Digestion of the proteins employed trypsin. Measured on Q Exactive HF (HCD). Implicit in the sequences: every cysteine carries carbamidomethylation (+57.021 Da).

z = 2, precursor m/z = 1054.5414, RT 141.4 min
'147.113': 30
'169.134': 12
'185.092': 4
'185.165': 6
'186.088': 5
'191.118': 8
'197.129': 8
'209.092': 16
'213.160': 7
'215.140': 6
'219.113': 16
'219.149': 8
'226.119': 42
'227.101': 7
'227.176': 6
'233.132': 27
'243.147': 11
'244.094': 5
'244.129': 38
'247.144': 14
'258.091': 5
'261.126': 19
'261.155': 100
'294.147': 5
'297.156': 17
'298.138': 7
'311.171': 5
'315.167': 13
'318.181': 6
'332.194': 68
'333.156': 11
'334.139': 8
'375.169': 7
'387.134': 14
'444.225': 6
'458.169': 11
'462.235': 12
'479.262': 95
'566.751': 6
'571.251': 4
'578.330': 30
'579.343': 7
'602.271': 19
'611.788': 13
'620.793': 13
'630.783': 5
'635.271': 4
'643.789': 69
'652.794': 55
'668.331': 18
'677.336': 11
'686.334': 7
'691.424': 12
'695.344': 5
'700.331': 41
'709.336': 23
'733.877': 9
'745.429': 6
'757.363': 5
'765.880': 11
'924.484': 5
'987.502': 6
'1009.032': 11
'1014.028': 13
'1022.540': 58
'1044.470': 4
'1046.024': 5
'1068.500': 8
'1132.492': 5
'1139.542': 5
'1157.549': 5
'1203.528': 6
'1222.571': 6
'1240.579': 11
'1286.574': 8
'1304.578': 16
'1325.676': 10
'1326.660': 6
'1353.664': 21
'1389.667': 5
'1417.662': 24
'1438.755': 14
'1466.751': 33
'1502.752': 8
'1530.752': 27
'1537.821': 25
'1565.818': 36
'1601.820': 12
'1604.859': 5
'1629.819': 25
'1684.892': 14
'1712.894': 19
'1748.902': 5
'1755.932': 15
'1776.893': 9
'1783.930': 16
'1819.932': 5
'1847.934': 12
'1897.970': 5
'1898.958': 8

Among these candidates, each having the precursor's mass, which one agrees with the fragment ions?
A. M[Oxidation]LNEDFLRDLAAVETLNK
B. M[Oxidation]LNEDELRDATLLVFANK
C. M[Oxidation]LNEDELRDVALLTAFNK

Best fit: B

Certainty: 99%
Ions assigned:
| m/z | ion |
|---|---|
| 261.155 | y2 |
| 479.262 | y4 |
| 643.789 | b11-H2O 2+ |
| 332.194 | y3 |
| 1022.540 | precursor-CH4SO 2+ |
| 652.794 | b11 2+ |
| 700.331 | b12-H2O 2+ |
| 244.129 | y2-NH3 |
| 1565.818 | b14-CH4SO |
| 1466.751 | b13-CH4SO |
| 147.113 | y1 |
| 578.330 | y5 |
| 1530.752 | b13 |
| 233.132 | a2 |
| 1629.819 | b14 |
| 1417.662 | b12 |
| 709.336 | b12 2+ |
| 1353.664 | b12-CH4SO |
| 261.126 | b2 |
| 1712.894 | b15-CH4SO |
| 602.271 | b10 2+ |
| 219.113 | int. FA |
| 1783.930 | b16-CH4SO |
| 1304.578 | b11 |
| 247.144 | int. VF |
| 315.167 | y3-NH3 |
| 462.235 | y4-NH3 |
| 691.424 | y6 |
| 1847.934 | b16 |
| 1601.820 | a14 |
| 333.156 | int. FAN |
| 243.147 | y2-H2O |
| 765.880 | b13 2+ |
| 1240.579 | b11-CH4SO |
| 1776.893 | b15 |
| 197.129 | b2-CH4SO |
| 1286.574 | b11-H2O |
| 219.149 | int. VF-CO |
| 1502.752 | a13 |
| 1898.958 | b17-CH4SO isotope |
| 1068.500 | b9-CH4SO |
| 191.118 | int. FA-CO |
| 213.160 | int. LV |
| 375.169 | b3 |
| 185.165 | int. LV-CO |
| 745.429 | y13 2+ |
| 318.181 | int. VFA |
| 215.140 | int. TL |
| 566.751 | b9 2+ |
| 1203.528 | b10 |
| 227.176 | int. LL |
| 1897.970 | b17-CH4SO |
| 757.363 | b13-NH3 2+ |
| 1139.542 | b10-CH4SO |
| 186.088 | int. AN |
| 1132.492 | b9 |
| 311.171 | b3-CH4SO |
| 1046.024 | precursor-NH3 2+ |
| 1748.902 | a15 |
| 244.094 | int. NE |
| 924.484 | y16 2+ |
| 1389.667 | a12 |
| 1604.859 | y14 |
| 1819.932 | a16 |